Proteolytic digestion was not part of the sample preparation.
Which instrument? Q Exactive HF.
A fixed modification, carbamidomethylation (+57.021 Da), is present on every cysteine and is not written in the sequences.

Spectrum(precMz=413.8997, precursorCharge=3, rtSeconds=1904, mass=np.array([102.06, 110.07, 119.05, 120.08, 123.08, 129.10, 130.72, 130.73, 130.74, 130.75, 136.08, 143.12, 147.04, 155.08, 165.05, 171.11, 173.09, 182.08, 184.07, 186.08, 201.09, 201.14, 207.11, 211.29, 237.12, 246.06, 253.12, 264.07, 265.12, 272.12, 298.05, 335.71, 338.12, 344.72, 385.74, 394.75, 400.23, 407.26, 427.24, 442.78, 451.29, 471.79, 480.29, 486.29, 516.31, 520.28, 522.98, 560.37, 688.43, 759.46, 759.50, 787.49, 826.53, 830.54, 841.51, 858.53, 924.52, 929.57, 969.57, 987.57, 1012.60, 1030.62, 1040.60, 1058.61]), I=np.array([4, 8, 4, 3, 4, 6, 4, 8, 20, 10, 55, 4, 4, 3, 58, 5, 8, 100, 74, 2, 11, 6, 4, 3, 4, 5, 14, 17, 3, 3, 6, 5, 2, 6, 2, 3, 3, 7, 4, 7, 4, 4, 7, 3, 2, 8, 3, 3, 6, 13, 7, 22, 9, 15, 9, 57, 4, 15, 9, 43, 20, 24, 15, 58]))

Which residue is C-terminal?
That is tyrosine (Y).

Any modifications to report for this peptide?
No, nothing to report.

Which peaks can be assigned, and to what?
182.08 y1+ +Y, 253.12 y2+ +A, 560.37 b4+, 688.43 b5+ +Q, 344.72 b5++, 787.49 b6+ +V, 858.53 b7+ +A, 987.57 b8+ +E, 1058.61 b9+ +A, 335.71 b5-H2O++, 385.74 b6-NH3++, 841.51 b7-NH3+, 969.57 b8-H2O+, 1040.60 b9-H2O+, 759.50 a6+, 830.54 a7+, 1030.62 a9+, 143.12 int VA-CO, 171.11 int VA, 173.09 int AE-CO, 201.09 int AE, 272.12 int AEA, 102.06 E immonium, 120.08 F immonium, 136.08 Y immonium

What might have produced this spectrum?
RKFKQVAEAY [0.99]

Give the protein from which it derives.
DnaJ homolog subfamily B member 6 (DNAJB6, O75190), residues 44 to 53.